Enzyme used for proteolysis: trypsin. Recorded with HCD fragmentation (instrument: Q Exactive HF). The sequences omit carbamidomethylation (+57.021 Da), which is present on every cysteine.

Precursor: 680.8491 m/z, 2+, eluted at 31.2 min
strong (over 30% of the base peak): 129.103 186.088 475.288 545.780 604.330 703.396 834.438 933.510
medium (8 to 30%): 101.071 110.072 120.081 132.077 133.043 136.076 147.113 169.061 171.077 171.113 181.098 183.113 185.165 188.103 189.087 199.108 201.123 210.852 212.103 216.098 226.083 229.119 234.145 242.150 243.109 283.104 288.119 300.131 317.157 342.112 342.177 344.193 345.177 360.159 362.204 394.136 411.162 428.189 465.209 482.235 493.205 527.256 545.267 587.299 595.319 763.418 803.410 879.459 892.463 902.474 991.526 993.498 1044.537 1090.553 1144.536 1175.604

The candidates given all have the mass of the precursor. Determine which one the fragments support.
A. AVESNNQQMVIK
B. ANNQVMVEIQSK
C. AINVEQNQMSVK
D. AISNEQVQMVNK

(B)
Matched b and y ions stand at 2 for A, 13 for B, 2 for C and 2 for D.

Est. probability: 0.99
Identified fragments:
147.113	y1
234.145	y2
362.204	y3
475.288	y4
604.330	y5
703.396	y6
834.438	y7
933.510	y8
1175.604	y10
186.088	b2
300.131	b3
428.189	b4
527.256	b5
129.103	y1-H2O
344.193	y3-H2O
345.177	y3-NH3
587.299	y5-NH3
1044.537	y9-NH3
169.061	b2-NH3
283.104	b3-NH3
411.162	b4-NH3
188.103	QS-CO internal
201.123	VE-CO internal
216.098	QS internal
229.119	VE internal
242.150	IQ internal
243.109	NQ internal
342.177	NQV internal
360.159	MVE internal
101.071	Imm-Q